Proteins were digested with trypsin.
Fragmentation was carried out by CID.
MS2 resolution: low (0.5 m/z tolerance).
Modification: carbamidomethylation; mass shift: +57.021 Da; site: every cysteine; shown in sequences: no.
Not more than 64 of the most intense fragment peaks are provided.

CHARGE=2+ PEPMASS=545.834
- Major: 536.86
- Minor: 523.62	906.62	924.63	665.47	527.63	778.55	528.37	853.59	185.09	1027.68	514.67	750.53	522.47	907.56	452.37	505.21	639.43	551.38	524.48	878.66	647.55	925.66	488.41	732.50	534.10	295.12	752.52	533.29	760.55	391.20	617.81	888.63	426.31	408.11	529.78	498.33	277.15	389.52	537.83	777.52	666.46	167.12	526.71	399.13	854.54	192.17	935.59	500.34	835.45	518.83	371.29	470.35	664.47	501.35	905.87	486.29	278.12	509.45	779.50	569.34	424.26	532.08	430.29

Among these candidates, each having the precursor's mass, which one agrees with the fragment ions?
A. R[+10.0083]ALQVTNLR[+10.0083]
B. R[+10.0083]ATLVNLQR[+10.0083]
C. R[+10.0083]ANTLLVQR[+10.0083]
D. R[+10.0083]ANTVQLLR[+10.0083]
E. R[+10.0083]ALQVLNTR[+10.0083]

B - R[+10.0083]ATLVNLQR[+10.0083]. Matched b and y ions by option: 4 for A, 12 for B, 6 for C, 5 for D and 4 for E.

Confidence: very high, 99%
Marked peaks: y1 at 185.09, y3 at 426.31, b4 at 452.37, precursor-H2O++ at 536.86, b5 at 551.38, y5 at 639.43, b6-H2O at 647.55, b6 at 665.47, b6 13C at 666.46, a7 at 750.53, y6 at 752.52, b7-H2O at 760.55, b7 at 778.55, b7 13C at 779.50, y7 at 853.59, y7 13C at 854.54, a8 at 878.66, b8-H2O at 888.63, b8 at 906.62, y8 at 924.63, y8 13C at 925.66